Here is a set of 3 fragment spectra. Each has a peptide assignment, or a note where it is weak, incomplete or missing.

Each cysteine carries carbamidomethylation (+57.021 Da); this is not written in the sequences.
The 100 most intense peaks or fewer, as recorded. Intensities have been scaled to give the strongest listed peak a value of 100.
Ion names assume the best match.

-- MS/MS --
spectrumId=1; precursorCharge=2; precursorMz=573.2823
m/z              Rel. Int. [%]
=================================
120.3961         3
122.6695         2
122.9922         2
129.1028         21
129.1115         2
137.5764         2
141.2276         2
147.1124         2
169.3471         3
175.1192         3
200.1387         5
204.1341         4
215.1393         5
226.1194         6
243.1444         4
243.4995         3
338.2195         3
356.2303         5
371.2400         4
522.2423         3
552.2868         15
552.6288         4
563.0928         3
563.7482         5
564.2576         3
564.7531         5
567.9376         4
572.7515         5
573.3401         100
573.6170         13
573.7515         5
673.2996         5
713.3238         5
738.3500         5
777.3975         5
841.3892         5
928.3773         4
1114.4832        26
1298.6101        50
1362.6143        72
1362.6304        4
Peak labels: nothing assigned
Putative peptide: no peptide assigned
Neutral mass: 1144.550 Da

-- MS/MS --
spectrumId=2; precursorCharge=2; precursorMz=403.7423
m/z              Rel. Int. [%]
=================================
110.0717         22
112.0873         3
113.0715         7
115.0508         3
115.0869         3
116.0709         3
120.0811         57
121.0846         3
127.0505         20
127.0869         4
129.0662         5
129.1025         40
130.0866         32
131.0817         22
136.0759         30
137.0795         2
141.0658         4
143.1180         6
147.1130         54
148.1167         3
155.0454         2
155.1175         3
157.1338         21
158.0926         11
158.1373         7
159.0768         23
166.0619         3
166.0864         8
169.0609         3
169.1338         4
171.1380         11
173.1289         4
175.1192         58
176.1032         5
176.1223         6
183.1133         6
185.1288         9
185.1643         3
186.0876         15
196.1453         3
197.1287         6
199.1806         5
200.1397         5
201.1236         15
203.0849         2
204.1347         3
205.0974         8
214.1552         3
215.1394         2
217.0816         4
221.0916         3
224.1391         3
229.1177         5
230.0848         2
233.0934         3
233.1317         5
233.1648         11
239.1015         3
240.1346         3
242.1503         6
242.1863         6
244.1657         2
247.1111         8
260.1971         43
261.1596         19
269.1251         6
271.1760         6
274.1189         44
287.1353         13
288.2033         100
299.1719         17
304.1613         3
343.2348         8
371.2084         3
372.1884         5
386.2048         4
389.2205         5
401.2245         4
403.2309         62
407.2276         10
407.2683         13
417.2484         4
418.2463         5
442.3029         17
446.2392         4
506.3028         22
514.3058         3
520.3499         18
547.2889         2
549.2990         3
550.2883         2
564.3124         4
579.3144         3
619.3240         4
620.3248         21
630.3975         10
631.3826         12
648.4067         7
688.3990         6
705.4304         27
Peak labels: 147.1130 = y1 | 260.1971 = y2 | 407.2683 = y3 | 520.3499 = y4 | 648.4067 = y5 | 705.4304 = y6 | 159.0768 = b2 | 287.1353 = b3 | 547.2889 = b5 | 129.1025 = y1-H2O | 130.0866 = y1-NH3 | 242.1863 = y2-H2O | 631.3826 = y5-NH3 | 688.3990 = y6-NH3 | 141.0658 = b2-H2O | 269.1251 = b3-H2O | 131.0817 = a2 | 299.1719 = GQL internal | 389.2205 = QLF internal | 446.2392 = GQLF internal | 120.0811 = Imm-F | 121.0846 = Imm-F 13C | 148.1167 = y1 13C
Putative peptide: TGQLFLK 95%
Neutral mass: 805.470 Da

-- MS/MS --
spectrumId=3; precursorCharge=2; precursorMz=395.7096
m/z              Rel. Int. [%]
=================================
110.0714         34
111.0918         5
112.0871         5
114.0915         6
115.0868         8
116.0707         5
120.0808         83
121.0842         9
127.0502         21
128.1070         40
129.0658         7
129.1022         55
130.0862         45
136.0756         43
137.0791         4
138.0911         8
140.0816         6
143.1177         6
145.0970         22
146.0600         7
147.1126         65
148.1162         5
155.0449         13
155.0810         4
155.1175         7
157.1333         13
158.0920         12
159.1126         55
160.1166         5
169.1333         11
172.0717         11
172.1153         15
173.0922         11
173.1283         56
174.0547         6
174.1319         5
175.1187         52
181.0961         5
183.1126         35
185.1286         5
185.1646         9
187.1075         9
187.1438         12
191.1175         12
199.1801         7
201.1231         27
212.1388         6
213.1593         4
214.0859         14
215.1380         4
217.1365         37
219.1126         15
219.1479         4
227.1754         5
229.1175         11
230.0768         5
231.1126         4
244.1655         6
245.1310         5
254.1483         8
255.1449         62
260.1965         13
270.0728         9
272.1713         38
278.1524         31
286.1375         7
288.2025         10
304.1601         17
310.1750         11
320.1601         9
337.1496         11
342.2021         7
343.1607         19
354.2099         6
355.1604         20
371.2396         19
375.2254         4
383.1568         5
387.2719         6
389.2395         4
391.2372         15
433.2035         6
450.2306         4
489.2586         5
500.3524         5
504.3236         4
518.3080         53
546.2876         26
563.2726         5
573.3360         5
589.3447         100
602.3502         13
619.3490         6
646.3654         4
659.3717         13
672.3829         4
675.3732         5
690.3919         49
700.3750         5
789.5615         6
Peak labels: nothing assigned
Putative peptide: no confident match
Neutral mass: 789.405 Da

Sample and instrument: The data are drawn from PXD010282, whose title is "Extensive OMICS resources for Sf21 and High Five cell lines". Species in the dataset: Spodoptera frugiperda and Trichoplusia ni. Digest: trypsin. Note that fragments of known charge are reported as if singly charged.